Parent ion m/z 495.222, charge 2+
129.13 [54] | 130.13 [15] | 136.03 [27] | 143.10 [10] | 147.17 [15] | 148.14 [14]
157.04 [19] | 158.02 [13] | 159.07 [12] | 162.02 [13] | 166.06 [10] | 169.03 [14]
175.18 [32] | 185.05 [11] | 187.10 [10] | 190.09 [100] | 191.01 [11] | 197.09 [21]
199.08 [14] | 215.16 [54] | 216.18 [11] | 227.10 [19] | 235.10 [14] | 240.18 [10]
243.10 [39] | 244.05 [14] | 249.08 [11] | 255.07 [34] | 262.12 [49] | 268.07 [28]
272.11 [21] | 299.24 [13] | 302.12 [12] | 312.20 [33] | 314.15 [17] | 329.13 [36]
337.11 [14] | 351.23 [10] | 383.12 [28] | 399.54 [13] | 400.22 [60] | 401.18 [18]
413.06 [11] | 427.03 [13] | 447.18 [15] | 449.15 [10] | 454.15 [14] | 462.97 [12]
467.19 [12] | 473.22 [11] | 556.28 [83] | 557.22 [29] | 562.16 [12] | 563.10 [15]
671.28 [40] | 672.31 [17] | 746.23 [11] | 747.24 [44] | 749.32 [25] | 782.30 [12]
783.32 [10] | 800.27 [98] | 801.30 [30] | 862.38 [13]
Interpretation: [+42.0106]-M[+15.9949]EDGVAGPR (almost certain, 99%)
Calculated monoisotopic mass: 988.4284 Da | Species: Mus musculus | Observed mass: 988.429 Da
Annotation: y1 = 175.18, y2 = 272.11, y3 = 329.13, y4 = 400.22, y6 = 556.28, y7 = 671.28, y8 = 800.27, b1 = 190.09, y1-H2O = 157.04, y2-NH3 = 255.07, y4-NH3 = 383.12, y8-H2O = 782.30, a1 = 162.02, y4 isotope = 401.18, y6 isotope = 557.22, y7 isotope = 672.31, y8 isotope = 801.30

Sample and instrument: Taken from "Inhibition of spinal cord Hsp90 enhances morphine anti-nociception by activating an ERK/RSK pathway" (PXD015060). The biological source of the sample is Mus musculus. Conditions of this sample: material: spinal cord lysate; extract: SDS-PAGE gel slice, in-gel trypsin digest. Measured on Orbitrap Fusion Lumos. Expect fragment mass errors of up to 0.5 m/z.